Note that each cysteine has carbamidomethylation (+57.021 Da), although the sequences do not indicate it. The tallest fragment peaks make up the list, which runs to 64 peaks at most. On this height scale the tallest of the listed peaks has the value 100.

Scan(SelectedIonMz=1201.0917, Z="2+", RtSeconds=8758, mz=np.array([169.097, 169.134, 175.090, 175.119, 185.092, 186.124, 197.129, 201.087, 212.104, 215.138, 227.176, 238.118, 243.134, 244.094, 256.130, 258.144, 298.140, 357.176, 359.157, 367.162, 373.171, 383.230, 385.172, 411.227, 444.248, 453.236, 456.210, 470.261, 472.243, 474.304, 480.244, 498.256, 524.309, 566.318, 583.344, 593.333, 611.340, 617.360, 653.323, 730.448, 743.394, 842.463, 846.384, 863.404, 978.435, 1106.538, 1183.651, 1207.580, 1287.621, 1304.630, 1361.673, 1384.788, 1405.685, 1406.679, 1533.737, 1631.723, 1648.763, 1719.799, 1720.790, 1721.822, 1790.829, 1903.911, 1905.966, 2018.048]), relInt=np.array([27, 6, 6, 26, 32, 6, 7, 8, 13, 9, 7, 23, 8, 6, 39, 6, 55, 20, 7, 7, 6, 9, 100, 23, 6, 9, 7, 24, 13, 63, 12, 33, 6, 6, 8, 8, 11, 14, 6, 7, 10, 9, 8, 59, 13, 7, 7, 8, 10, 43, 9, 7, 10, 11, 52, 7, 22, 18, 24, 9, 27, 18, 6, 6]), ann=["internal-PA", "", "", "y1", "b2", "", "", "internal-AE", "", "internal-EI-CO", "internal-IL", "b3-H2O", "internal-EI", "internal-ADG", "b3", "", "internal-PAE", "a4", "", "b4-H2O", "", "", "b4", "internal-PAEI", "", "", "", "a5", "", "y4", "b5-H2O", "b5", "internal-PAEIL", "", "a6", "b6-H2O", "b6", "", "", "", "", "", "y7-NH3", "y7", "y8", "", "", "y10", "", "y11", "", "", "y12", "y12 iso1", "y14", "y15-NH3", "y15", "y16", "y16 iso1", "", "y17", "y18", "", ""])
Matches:
  SPAEILAADGATPTKDNCDSVIR, probability 99%
Modified residues: only the fixed ones | Chemical formula: C99H165N29O38S | Theoretical neutral mass: 2400.1591 Da | Precursor mass error: +4.1 ppm | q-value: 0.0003 | Cleavage: one end was not made by the enzyme | Order not shown by the fragments: S1-P2, G10-A11, T14-K15, N17-D19, S20-I22

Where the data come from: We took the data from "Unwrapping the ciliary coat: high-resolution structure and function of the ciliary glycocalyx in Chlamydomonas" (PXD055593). Material from Chlamydomonas reinhardtii was analysed. Recorded for this sample: strain: M32; genotype: wild type; material: isolated cilia. For digestion, trypsin was used. Fragmentation by HCD; spectra measured on Q Exactive HF.